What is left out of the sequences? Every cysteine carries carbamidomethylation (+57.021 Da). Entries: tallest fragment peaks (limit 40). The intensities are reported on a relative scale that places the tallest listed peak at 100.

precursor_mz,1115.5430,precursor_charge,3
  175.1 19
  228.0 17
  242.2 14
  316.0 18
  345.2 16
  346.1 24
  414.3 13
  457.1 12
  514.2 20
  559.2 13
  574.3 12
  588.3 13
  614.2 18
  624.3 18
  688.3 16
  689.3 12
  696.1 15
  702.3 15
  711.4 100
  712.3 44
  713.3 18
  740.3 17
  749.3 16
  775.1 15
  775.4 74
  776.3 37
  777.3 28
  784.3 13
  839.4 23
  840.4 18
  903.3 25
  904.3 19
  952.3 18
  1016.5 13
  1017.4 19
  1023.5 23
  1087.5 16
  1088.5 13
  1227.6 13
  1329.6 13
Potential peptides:
* LTEDEAVSYFVGGIVQEDTGFALQPWM(+15.99)AVR - 90%
Modifications: oxidation on M27
Chemical formula: C151H226N36O48S
Theoretical neutral mass: 3343.6071 Da
Backbone bonds with an ion: 8 of 29
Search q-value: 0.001
Species: Trichodesmium erythraeum
Order taken from the database: L1-E5, A6-G12, G13-F21, P25-M27, A28-V29
Explained peaks: 175.1 -> y1 | 345.2 -> y3 | 775.4 -> y6 | 903.3 -> y7 | 1016.5 -> y8 | 1087.5 -> y9 | 1017.4 -> y18++ | 588.3 -> b5 | 740.3 -> b7-H2O | 316.0 -> a3 | 776.3 -> y6 isotope | 1088.5 -> y9 isotope

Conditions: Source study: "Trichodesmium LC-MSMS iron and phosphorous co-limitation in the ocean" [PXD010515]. In terms of species, the sample is from Trichodesmium erythraeum IMS101. Experimental condition: strain: IMS101. The protein sample was treated with trypsin for digestion. Spectrometer: Orbitrap Fusion. Fragment masses are of low resolution, good to about 0.5 m/z.